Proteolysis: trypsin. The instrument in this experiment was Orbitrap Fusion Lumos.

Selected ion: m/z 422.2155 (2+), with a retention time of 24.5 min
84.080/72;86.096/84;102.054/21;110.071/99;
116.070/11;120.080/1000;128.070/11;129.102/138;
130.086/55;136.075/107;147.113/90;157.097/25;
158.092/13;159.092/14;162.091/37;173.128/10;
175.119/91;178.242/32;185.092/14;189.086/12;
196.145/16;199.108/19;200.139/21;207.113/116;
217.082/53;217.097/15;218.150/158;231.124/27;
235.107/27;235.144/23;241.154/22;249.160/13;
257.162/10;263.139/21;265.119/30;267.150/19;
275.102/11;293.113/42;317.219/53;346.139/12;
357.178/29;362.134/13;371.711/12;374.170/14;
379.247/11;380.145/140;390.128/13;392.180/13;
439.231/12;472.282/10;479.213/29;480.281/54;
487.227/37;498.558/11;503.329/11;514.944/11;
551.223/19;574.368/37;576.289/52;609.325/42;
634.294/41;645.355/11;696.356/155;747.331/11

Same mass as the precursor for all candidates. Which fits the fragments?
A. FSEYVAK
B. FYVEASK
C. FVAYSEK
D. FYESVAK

The answer is FSEYVAK, option A. Count the b and y ions that match: 7 for A, 3 for B, 2 for C and 5 for D.

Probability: 99%
Peak identities:
84.080	imm(K-NH3)
102.054	imm(E)
120.080	imm(F)
129.102	y1-H2O+
130.086	y1-NH3+
136.075	imm(Y)
147.113	y1+
189.086	int(SE-CO)
200.139	y2-H2O+
207.113	a2+
217.082	int(SE)
217.097	b2-H2O+
218.150	y2+
235.107	b2+
235.144	int(YV-CO)
263.139	int(YV)
265.119	int(EY-CO)
275.102	int(EY-H2O)
293.113	int(EY)
317.219	y3+
346.139	b3-H2O+
362.134	int(SEY-H2O)
374.170	int(EYV-H2O)
380.145	int(SEY)
392.180	int(EYV)
479.213	int(SEYV)
480.281	y4+
609.325	y5+
696.356	y6+